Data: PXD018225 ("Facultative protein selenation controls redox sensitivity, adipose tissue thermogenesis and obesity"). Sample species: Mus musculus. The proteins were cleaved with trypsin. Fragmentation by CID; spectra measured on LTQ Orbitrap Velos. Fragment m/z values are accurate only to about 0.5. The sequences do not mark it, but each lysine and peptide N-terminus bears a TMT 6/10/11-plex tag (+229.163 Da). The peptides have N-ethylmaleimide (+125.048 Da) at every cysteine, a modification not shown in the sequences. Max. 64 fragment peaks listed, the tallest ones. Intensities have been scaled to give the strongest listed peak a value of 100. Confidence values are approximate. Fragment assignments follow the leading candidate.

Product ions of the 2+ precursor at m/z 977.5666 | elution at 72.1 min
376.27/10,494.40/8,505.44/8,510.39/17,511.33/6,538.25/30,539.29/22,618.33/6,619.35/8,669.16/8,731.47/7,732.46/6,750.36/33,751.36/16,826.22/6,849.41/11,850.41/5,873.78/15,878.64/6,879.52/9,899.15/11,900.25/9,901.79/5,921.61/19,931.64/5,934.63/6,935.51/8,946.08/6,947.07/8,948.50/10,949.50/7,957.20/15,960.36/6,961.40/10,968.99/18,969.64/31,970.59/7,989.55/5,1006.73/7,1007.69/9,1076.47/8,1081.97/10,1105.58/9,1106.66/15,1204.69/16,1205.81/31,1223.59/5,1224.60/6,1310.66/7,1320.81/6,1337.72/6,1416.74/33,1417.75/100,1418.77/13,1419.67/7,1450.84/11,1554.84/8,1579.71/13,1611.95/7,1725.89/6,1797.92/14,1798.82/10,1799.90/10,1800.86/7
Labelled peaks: {"376.27": "y1 +K", "505.44": "y2 +E", "731.47": "y4 +LL", "878.64": "y5 +F", "1006.73": "y6 +Q", "1105.58": "y7 +V", "1204.69": "y8 +V", "1416.74": "y10 +PD", "538.25": "b3 +NGH", "750.36": "b5 +PD", "849.41": "b6 +V", "948.50": "b7 +V", "1076.47": "b8 +Q", "1223.59": "b9 +F", "989.55": "y6-NH3", "510.39": "a3", "751.36": "b5 13C", "850.41": "b6 13C", "949.50": "b7 13C"}
Candidate: NGHPDVVQFLLEK (prob. 99%)
Mods: only the fixed ones | Elemental formula: C84[13C]8H146N20[15N]2O24 | Theoretical neutral mass: 1953.1089 Da | Matched intensity: 31% | Protein: NAD-capped RNA hydrolase NUDT12 (Nudt12, Q9DCN1) | Residues: 56-68 | Residues whose order the peaks leave open: N1-H3, P4-D5